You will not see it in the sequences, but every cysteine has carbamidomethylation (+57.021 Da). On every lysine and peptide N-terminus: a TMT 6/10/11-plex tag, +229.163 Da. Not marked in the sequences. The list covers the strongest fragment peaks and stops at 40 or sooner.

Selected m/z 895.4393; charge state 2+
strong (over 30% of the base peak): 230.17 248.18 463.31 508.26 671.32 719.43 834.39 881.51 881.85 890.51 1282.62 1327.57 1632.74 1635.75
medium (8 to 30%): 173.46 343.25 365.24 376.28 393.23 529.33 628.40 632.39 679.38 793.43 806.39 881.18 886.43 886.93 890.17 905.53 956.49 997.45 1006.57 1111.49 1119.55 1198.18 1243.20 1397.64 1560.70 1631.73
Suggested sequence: YDYYYNTDSK
Posterior probability: 0.99
Also possible: -
Chemical formula: C77[13C]8H118N14[15N]2O26; Calculated monoisotopic mass: 1788.8612 Da; Mass error: +1.6 ppm; Explained intensity: 50%; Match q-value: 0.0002; From protein: Ras GTPase-activating-like protein IQGAP2 (IQGAP2, Q13576); Residues: 609-618; Taxon: Homo sapiens; Precursor neutral mass: 1788.864 Da
Fragment matches: 230.17 (intact tag), 365.24 (a1), 376.28 (y1), 393.23 (b1), 463.31 (y2), 508.26 (b2), 671.32 (b3), 679.38 (y4), 793.43 (y5), 806.39 (a4), 834.39 (b4), 886.43 (p-H2O²⁺), 886.93 (p-NH3²⁺), 956.49 (y6), 997.45 (b5), 1111.49 (b6), 1119.55 (y7), 1282.62 (y8), 1327.57 (b8), 1397.64 (y9)

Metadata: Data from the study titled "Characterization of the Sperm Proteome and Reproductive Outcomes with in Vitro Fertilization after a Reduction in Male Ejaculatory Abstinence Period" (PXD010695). The biological source of the sample is Homo sapiens. The sample: material: sperm from semen; clinical group: normal. Protease for the digest: trypsin. Precursors were fragmented using HCD; instrument: Orbitrap Fusion.